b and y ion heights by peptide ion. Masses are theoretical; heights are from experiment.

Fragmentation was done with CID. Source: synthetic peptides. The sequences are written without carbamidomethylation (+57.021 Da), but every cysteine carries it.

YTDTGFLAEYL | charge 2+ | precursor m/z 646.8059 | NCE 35
295.165 48 y(2)
380.145 1 b(3)
424.208 19 y(3)
481.193 14 b(4)
495.245 60 y(4)
538.214 10 b(5)
608.329 100 y(5)
685.283 78 b(6)
755.397 8 y(6)
798.367 67 b(7)
812.419 11 y(7)
869.404 45 b(8)
913.467 4 y(8)
998.447 59 b(9)
1028.494 1 y(9)
1161.510 32 b(10)

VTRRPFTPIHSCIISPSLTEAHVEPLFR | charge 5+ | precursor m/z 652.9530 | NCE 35
201.123 2 b(2)
322.187 2 y(2)
357.224 2 b(3)
379.227 1 b(6) 2+
380.721 1 y(6) 2+
402.568 8 b(10) 3+
429.751 2 b(7) 2+
431.579 11 b(11) 3+
435.271 1 y(3)
437.907 2 y(11) 3+
449.251 21 y(7) 2+
466.917 2 y(12) 3+
478.277 2 b(8) 2+
484.769 71 y(8) 2+
499.268 16 y(13) 3+
513.326 59 b(4)
522.617 56 b(13) 3+
528.279 6 y(14) 3+
532.324 25 y(4)
534.819 21 b(9) 2+
549.291 4 y(9) 2+
560.312 18 b(14) 3+
565.974 4 y(15) 3+
589.323 36 b(15) 3+
599.814 19 y(10) 2+
603.349 58 b(10) 2+
610.378 7 b(5)
621.673 15 b(16) 3+
646.865 3 b(11) 2+
657.012 2 y(17) 3+
661.367 22 y(5)
686.023 8 y(18) 3+
688.379 5 b(18) 3+
699.872 21 y(12) 2+
722.061 8 b(19) 3+
726.880 11 b(12) 2+
731.709 8 y(19) 3+
748.399 93 y(13) 2+
757.447 9 b(6)
760.435 30 y(6)
765.076 11 b(20) 3+
769.404 18 y(20) 3+
783.422 41 b(13) 2+
788.755 22 b(21) 3+
791.915 100 y(14) 2+
801.755 6 y(21) 3+
834.441 4 b(22) 3+
835.437 5 y(22) 3+
839.964 34 b(14) 2+
848.457 59 y(15) 2+
858.494 5 b(7)
867.464 2 b(23) 3+
883.480 12 b(15) 2+
884.460 7 y(23) 3+
897.494 16 y(7)
904.999 19 y(16) 2+
910.478 2 b(24) 3+
916.811 2 y(24) 3+
932.007 1 b(16) 2+
942.829 2 b(25) 3+
968.531 5 y(8)
975.523 3 b(17) 2+
980.523 4 b(26) 3+
985.014 5 y(17) 2+
1028.530 1 y(18) 2+
1032.065 4 b(18) 2+
1097.574 3 y(9)
1147.110 1 b(20) 2+
1198.621 2 y(10)

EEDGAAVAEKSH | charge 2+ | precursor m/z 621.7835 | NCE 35
243.109 9 y(2)
259.092 4 b(2)
371.204 27 y(3)
374.119 6 b(3)
406.717 7 y(8) 2+
431.141 5 b(4)
435.227 43 y(9) 2+
492.741 48 y(10) 2+
500.246 57 y(4)
500.733 14 b(10) 2+
502.178 11 b(5)
544.249 11 b(11) 2+
557.262 46 y(11) 2+
571.283 100 y(5)
573.215 35 b(6)
670.352 46 y(6)
672.284 30 b(7)
741.389 47 y(7)
743.321 12 b(8)
812.426 16 y(8)
869.448 25 y(9)
872.363 11 b(9)
984.474 13 y(10)
1000.458 59 b(10)
1087.490 16 b(11)

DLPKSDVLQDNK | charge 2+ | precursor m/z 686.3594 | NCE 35
229.118 3 b(2)
261.156 31 y(2)
358.701 1 y(6) 2+
376.183 11 y(3)
504.241 9 y(4)
523.777 18 y(9) 2+
541.298 7 b(5)
572.304 89 y(10) 2+
617.325 19 y(5)
628.846 100 y(11) 2+
656.325 11 b(6)
716.394 24 y(6)
755.393 5 b(7)
831.421 16 y(7)
868.477 5 b(8)
918.453 73 y(8)
996.536 12 b(9)
1046.548 14 y(9)
1111.563 35 b(10)
1143.600 27 y(10)
1225.606 4 b(11)